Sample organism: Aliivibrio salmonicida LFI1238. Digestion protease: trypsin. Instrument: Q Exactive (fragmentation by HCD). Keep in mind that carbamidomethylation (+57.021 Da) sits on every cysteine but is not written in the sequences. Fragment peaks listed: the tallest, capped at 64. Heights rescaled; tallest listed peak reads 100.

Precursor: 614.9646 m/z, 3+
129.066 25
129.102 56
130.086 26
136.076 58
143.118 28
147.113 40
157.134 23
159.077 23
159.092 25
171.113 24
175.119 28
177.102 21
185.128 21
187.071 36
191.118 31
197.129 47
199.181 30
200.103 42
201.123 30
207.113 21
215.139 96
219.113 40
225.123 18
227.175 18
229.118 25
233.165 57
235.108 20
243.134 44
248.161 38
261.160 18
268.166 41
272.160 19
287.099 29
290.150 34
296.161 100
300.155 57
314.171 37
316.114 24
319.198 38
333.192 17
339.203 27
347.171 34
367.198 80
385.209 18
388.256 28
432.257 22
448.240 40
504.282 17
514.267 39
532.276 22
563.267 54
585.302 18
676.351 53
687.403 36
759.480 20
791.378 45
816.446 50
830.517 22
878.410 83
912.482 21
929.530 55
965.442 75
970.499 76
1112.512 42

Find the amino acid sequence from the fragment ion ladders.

Precursor at m/z 614.9646 and 3+, hence neutral mass 1841.872 Da.

y ladder (C-terminus first), start = water + proton (19.018):
y1 147.113: +128.095 = K
y2 248.161: +101.048 = T
y3 319.198: +71.037 = A
y4 448.240: +129.042 = E
y5 563.267: +115.027 = D
y6 676.351: +113.084 = L/I
y7 791.378: +115.027 = D
y8 878.410: +87.032 = S
y9 965.442: +87.032 = S
y10 1112.512: +147.070 = F
From the last y ion to the intact peptide (MH+): 730.37 = an unassigned stretch

b ladder from the N-terminus, baseline proton = 1.007:
b2 243.134: +242.127 = a gap that fits E + L/I, or K + N (order open)
b3 314.171: +71.037 = A
b4 385.209: +71.038 = A
b5 532.276: +147.067 = F

Between the cleavages of b 532.276 and y 1112.512, by the precursor mass: 199.10 = a gap that fits A + Q (order open)

Together the steps give [gap 242.127]AAF[gap 199.10]FSSDLDEATK, with each open stretch written as its mass. Mass does not tell L from I, so L stands for either.

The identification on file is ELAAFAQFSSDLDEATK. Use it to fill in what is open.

EL accounts for the 242.127 gap (calc. 242.127).
AQ accounts for the 199.10 gap (calc. 199.096).
Peptide mass: 1841.868 Da (calculated).

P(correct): 0.99
Assignments: 147.11 y1 | 248.16 y2 | 319.20 y3 | 448.24 y4 | 563.27 y5 | 676.35 y6 | 791.38 y7 | 878.41 y8 | 965.44 y9 | 1112.51 y10 | 243.13 b2 | 314.17 b3 | 385.21 b4 | 532.28 b5 | 129.10 y1-18 | 130.09 y1-17 | 225.12 b2-18 | 296.16 b3-18 | 367.20 b4-18 | 514.27 b5-18 | 585.30 b6-18 | 215.14 a2 | 504.28 a5 | 157.13 int. LA-28 | 185.13 int. LA | 191.12 int. AF-28 | 200.10 int. AQ | 201.12 int. DL-28 | 207.11 int. FS-28 | 219.11 int. AF | 229.12 int. DL | 235.11 int. FS | 290.15 int. AAF | 316.11 int. DEA | 347.17 int. FAQ